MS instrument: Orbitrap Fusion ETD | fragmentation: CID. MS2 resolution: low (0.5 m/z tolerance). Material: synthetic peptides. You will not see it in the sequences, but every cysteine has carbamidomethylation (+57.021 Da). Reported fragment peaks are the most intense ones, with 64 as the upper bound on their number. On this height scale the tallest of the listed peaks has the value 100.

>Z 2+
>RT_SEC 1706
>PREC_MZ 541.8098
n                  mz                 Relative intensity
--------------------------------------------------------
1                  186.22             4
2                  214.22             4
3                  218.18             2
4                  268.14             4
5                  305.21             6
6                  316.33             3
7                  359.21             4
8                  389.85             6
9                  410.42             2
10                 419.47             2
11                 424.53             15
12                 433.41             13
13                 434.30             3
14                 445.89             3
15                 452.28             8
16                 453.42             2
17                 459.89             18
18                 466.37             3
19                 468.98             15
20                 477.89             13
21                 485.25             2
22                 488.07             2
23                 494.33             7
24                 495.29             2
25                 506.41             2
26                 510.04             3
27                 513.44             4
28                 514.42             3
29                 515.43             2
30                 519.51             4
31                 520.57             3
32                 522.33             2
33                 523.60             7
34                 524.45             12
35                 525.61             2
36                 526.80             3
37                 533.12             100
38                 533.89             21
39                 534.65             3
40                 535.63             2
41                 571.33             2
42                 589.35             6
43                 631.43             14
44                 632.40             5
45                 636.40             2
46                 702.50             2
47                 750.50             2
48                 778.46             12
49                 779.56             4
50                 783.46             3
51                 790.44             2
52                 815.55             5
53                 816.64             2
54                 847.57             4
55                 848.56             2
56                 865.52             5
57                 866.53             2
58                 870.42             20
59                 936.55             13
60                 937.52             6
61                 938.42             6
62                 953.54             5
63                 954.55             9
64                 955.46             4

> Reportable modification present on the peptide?
Yes, report cyclisation to pyroglutamate on the N-terminus.

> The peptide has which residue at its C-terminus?
Lysine, symbol K.

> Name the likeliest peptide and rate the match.
1) (pyro)-QRLIHFSAK - 99%

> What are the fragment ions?
m/z 218.18: y2 +AK
m/z 305.21: y3 +S
m/z 452.28: y4 +F
m/z 589.35: y5 +H
m/z 815.55: y7 +LI
m/z 268.14: b2 +(pyro)-QR
m/z 494.33: b4 +LI
m/z 631.43: b5 +H
m/z 778.46: b6 +F
m/z 865.52: b7 +S
m/z 433.41: b7^2
m/z 936.55: b8 +A
m/z 468.98: b8^2
m/z 571.33: y5-H2O
m/z 953.54: y8-H2O
m/z 954.55: y8-NH3
m/z 847.57: b7-H2O
m/z 466.37: a4
m/z 533.12: precursor-H2O^2
m/z 453.42: y4 iso1
m/z 495.29: b4 iso1
m/z 632.40: b5 iso1
m/z 779.56: b6 iso1
m/z 816.64: y7 iso1
m/z 866.53: b7 iso1
m/z 937.52: b8 iso1
m/z 955.46: y8-NH3 iso1

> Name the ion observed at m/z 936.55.
m/z 936.55 corresponds to b8, i.e. the first 8 residues (QRLIHFSA), charge 1+.

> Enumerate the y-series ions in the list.
y2, y3, y4, y5 and y7.

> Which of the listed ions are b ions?
b2, b4, b5, b6, b7 and b8.